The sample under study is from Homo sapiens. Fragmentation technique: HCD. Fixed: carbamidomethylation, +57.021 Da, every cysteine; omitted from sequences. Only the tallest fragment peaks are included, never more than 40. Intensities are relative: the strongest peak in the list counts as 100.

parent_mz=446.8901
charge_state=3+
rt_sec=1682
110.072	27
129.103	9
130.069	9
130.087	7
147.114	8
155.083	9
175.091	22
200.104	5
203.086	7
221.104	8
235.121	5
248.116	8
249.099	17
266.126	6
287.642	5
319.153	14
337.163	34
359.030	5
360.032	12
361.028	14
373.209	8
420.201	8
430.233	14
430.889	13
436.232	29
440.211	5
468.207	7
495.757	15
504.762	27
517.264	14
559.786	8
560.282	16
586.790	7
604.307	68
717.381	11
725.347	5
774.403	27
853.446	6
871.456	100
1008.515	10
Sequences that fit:
1. MAQHPGLSSGPEK | 99%
Formula: C56H91N17O19S
Monoisotopic mass: 1337.6398 Da
Precursor mass error: +6.5 ppm
Bonds covered: 10 of 12
From protein: rRNA methyltransferase 1, mitochondrial (MRM1, Q6IN84)
Fragment matches: [(110.072, "imm(H)"), (129.103, "y1-H2O"), (130.069, "y2-NH3 2+"), (130.087, "y1-NH3"), (147.114, "y1"), (155.083, "PG internal"), (175.091, "a2"), (200.104, "AQ internal"), (203.086, "b2"), (235.121, "HP internal"), (266.126, "QH internal"), (337.163, "AQH internal"), (373.209, "y3"), (420.201, "QHPG internal"), (430.233, "y4"), (436.232, "y9 2+"), (440.211, "a4"), (468.207, "b4"), (495.757, "y10-H2O 2+"), (504.762, "y10 2+"), (517.264, "y5"), (559.786, "y11-H2O 2+"), (560.282, "y11-NH3 2+"), (604.307, "y12 2+"), (717.381, "y7"), (774.403, "y8"), (853.446, "y9-H2O"), (871.456, "y9"), (1008.515, "y10")]